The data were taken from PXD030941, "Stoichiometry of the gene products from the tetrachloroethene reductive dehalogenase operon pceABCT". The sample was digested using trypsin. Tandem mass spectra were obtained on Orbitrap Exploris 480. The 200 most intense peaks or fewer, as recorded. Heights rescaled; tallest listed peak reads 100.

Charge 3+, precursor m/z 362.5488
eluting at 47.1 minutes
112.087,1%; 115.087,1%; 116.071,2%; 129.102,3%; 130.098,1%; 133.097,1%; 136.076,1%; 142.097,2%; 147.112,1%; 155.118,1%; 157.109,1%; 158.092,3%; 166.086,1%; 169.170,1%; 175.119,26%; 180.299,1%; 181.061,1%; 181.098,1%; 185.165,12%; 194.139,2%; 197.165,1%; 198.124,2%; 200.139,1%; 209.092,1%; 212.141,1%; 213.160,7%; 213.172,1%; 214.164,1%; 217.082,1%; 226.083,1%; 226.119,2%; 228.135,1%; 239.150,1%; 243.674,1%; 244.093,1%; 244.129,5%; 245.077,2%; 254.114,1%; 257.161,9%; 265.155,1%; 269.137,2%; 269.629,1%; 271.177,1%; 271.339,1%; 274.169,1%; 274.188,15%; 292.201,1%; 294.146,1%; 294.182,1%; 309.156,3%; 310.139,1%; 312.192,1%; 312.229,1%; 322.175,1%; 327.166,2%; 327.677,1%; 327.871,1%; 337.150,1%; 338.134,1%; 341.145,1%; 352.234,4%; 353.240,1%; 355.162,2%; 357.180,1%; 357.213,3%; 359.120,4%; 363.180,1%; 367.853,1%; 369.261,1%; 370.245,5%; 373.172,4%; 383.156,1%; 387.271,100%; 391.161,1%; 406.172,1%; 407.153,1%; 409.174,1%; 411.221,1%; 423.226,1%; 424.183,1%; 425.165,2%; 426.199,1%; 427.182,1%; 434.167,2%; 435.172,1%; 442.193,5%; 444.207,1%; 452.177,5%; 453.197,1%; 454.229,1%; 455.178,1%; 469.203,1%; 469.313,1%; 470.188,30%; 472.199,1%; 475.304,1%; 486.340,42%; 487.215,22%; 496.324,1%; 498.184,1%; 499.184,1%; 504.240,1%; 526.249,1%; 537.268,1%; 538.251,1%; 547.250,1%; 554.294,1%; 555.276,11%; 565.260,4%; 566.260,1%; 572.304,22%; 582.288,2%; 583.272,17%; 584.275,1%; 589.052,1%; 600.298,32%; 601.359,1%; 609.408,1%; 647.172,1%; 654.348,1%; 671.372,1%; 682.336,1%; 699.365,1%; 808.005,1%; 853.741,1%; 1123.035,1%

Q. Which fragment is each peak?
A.
ion	m/z
y1	175.12
y2	274.19
y3	387.27
y3++	194.14
y4	486.34
y4++	243.67
b2	244.13
b3	373.17
b4	487.22
b5	600.30
b6	699.37
y1-H2O	157.11
y1-NH3	158.09
y2-NH3	257.16
y3-H2O	369.26
y3-NH3	370.25
y4-NH3	469.31
b2-H2O	226.12
b3-H2O	355.16
b4-H2O	469.20
b4-NH3	470.19
b5-H2O	582.29
b5-NH3	583.27
b6-NH3	682.34
a5	572.30
a6	671.37
int. IV-CO	185.17
int. NI-CO	200.14
int. IV	213.16
int. DE-CO	217.08
int. EN-H2O	226.08
int. NI	228.14
int. EN	244.09
int. DE	245.08
int. VLV	312.23
int. DEN	359.12
Imm-R-NH3	112.09
int. IV isotope	214.16
b5-NH3 isotope	584.28

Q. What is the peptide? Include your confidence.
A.
1. KDENIVLVR, 0.99

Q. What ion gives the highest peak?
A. That's y3 at m/z 387.271, in other words the last 3 residues (LVR), charge 1+.

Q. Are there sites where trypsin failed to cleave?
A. Yes, 1: after K1.